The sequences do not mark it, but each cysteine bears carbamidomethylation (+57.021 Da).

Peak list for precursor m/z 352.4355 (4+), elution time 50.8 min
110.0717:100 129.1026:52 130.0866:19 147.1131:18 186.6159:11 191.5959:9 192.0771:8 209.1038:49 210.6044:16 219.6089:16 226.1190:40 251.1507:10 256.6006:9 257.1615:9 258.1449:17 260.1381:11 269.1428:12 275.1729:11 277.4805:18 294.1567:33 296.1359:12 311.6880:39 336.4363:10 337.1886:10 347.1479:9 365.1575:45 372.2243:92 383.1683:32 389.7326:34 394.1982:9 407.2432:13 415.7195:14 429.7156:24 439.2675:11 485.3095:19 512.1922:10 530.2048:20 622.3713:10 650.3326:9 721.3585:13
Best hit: AHSSM(ox)VGVHLPQK
Confidence: 99%
PTMs: oxidation on M5
Formula: C60H99N19O18S
Mass error: -0.5 ppm
Explained intensity: 80%
Backbone bonds with an ion: 10 of 12
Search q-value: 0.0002
Residues the ladder does not order: A1-H2, G7-V8
Identified fragments:
110.0717 100 imm H
129.1026 52 y1-H2O
130.0866 19 y1-NH3
147.1131 18 y1
186.6159 11 y3++
191.5959 9 ?
192.0771 8 ?
209.1038 49 b2
210.6044 16 ?
219.6089 16 ?
226.1190 40 int(PQ)
251.1507 10 int(HL)
256.6006 9 b5-H2O++
257.1615 9 y2-H2O
258.1449 17 y2-NH3
260.1381 11 ?
269.1428 12 ?
275.1729 11 y2
277.4805 18 ?
294.1567 33 int(GVH)
296.1359 12 b3
311.6880 39 y5++
336.4363 10 prec-CH4SO++++
337.1886 10 ?
347.1479 9 ?
365.1575 45 b4-H2O
372.2243 92 y3
383.1683 32 b4
389.7326 34 y7++
394.1982 9 ?
407.2432 13 int(GVHL)
415.7195 14 ?
429.7156 24 ?
439.2675 11 y8++
485.3095 19 y4
512.1922 10 b5-H2O
530.2048 20 b5
622.3713 10 y5
650.3326 9 ?
721.3585 13 ?

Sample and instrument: Protease used: trypsin. Which instrument and fragmentation? Q Exactive and HCD.